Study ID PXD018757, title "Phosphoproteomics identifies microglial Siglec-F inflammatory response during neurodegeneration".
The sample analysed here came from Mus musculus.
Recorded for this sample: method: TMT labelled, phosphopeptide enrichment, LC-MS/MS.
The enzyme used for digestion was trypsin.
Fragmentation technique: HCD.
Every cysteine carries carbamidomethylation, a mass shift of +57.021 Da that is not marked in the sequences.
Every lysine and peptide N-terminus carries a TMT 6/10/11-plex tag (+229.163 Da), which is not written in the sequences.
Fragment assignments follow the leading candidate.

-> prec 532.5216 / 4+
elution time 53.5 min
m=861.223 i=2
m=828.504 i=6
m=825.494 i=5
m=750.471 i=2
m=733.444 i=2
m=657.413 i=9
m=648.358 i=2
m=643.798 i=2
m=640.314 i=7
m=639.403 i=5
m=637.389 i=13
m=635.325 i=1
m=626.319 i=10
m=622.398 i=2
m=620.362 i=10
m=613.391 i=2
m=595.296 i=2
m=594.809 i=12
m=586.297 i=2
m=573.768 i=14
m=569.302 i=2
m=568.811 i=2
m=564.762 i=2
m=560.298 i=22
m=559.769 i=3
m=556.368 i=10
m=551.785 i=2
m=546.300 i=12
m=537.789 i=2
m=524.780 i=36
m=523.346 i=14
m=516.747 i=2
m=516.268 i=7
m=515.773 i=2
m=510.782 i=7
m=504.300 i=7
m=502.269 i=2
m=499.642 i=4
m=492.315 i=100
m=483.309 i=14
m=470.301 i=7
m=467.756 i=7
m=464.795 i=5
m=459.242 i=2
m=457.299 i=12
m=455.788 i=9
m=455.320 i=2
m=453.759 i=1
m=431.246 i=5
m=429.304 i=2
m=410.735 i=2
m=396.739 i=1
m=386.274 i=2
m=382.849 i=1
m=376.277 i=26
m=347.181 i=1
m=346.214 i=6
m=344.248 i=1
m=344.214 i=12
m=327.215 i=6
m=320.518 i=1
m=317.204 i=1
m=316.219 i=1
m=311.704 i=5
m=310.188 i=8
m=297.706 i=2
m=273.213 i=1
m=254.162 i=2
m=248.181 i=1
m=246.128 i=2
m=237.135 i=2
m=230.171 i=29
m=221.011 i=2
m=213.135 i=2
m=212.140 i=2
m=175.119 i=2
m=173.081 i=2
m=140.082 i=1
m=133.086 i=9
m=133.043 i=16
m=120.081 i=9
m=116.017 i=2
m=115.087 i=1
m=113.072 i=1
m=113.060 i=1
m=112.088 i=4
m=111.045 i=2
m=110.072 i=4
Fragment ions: y1 +K (376.277), y2 +F (523.346), y3 +N (637.389), y4 +I (750.471), b1 +R (386.274), b3 +VH (622.398), b3²⁺ (311.704), b6²⁺ +S(+79.97)EN (516.747), b7²⁺ +N (573.768), b7³⁺ (382.849), y3-NH3 (620.362), y4-NH3 (733.444), b4-H3PO4²⁺ (346.214), b5-H3PO4²⁺ (410.735), b6-H3PO4²⁺ (467.756), b7-H3PO4²⁺ (524.780), b7-H2O²⁺ (564.762), b8-H3PO4²⁺ (560.298), b9-H3PO4²⁺ (640.314), Imm-H (110.072), Imm-R-NH3 (112.088), Imm-F (120.081), Imm-C(cam) (133.043), cleaved tag (230.171)
Candidates:
* RVHS(+79.97)ENNACINFK [0.99]
Modified residues: phosphorylation on S4
Elemental formula: C82[13C]8H146N25[15N]2O28PS
Theoretical neutral mass: 2126.0498 Da
Explained intensity: 40%
Protein match: Cyclin-dependent kinase 14 (Cdk14, O35495)
Residues: 92-104
Organism: Mus musculus
Order not fixed by the main ion series: V2-H3, S4-N6, A8-C9